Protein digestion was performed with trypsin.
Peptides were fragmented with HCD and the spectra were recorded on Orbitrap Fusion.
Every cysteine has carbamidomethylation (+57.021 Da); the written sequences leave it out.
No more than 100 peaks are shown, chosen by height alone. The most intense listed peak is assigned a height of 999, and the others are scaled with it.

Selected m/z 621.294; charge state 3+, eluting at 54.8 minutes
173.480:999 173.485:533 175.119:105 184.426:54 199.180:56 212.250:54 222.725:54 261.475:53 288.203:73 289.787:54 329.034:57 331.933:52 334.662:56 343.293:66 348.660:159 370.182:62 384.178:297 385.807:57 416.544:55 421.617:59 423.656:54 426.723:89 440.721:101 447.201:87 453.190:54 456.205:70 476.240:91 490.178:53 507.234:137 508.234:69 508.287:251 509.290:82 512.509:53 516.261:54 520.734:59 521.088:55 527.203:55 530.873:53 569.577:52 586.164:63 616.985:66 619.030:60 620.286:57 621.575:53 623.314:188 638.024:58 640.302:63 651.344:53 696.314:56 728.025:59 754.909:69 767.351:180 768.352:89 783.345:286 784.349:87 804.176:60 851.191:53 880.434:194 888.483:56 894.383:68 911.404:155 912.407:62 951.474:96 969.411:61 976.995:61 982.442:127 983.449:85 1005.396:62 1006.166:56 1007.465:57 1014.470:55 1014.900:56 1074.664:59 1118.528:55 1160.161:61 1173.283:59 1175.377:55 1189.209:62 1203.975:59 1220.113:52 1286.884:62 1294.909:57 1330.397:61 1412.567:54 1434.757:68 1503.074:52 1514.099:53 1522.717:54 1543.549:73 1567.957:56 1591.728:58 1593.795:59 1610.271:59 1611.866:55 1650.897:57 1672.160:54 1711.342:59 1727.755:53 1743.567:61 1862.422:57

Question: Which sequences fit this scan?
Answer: VM[Oxidation]SHPQALAQCDGYLR (prob. 99%)

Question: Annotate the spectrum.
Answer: 175.119 y1; 288.203 y2; 348.660 b6++; 384.178 b7++; 440.721 b8++; 447.201 y7-H2O++; 453.190 b4-H2O; 456.205 y7++; 476.240 b9++; 508.287 y4; 509.290 y4 13C; 623.314 y5; 696.314 b6; 767.351 b7; 768.352 b7 13C; 783.345 y6; 784.349 y6 13C; 880.434 b8; 894.383 y7-NH3; 911.404 y7; 912.407 y7 13C; 951.474 b9; 982.442 y8; 983.449 y8 13C

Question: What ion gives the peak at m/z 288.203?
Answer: Ion y2 is the peak at m/z 288.203: the last 2 residues (LR), charge 1+.

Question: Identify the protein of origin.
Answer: Uncharacterized protein (CHLRE_06g261800v5, A0A2K3DMS7), residues 164 to 179.